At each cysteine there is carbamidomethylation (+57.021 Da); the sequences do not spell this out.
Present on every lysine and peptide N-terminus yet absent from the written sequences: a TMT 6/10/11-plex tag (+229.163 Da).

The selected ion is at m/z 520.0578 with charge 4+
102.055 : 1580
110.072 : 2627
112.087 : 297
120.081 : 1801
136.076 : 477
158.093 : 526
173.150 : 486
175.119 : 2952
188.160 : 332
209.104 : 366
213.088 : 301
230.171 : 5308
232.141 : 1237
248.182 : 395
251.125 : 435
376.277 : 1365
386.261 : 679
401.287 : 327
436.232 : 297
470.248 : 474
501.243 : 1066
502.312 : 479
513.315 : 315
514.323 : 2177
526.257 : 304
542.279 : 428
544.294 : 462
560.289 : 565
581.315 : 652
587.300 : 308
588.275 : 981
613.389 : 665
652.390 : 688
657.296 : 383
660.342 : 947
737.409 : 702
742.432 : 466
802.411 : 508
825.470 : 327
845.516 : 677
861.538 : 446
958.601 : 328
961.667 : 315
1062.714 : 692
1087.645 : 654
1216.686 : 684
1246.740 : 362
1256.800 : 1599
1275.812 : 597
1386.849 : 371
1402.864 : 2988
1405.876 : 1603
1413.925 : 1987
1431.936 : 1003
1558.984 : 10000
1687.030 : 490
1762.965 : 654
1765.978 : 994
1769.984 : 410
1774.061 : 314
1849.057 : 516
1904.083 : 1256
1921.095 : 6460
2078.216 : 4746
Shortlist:
1. EKEIEELKSER	90%
PTMs: only the fixed ones
Chemical formula: C82[13C]12H160N19[15N]3O29
Calculated monoisotopic mass: 2076.2035 Da
Explained intensity: 19%
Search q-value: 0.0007
Source protein: Male-specific lethal 1 homolog (MSL1, Q68DK7)
Taxon: Homo sapiens
Measured neutral mass: 2076.202 Da
Residues the ladder does not order: E1-E3, L7-K8
Fragment assignments: cleaved tag at 230.171 | y1 at 175.119 | immonium E at 102.055 | b6 at 1216.686 | b3 at 845.516 | b5 at 1087.645 | y1-NH3 at 158.093 | b8 at 1687.030 | y5 at 861.538 | b4 at 958.601 | b9 at 1774.061 | immonium R-NH3 at 112.087

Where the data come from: The sample was obtained from Homo sapiens. Experimental condition: strain: iPSC line with NKX2-1 GFP and SFTPC tdTomato reporters; material: iPSC-derived alveolar epithelial type 2 cells; genotype: doxycycline-inducible KRAS G12D in AAVS1; extract: whole proteome; tmt mix: doxycycline vs vehicle. Proteolysis: trypsin. Instrument for these spectra: Q Exactive HF-X. Charge deconvolution was applied to those fragments whose charge was readable.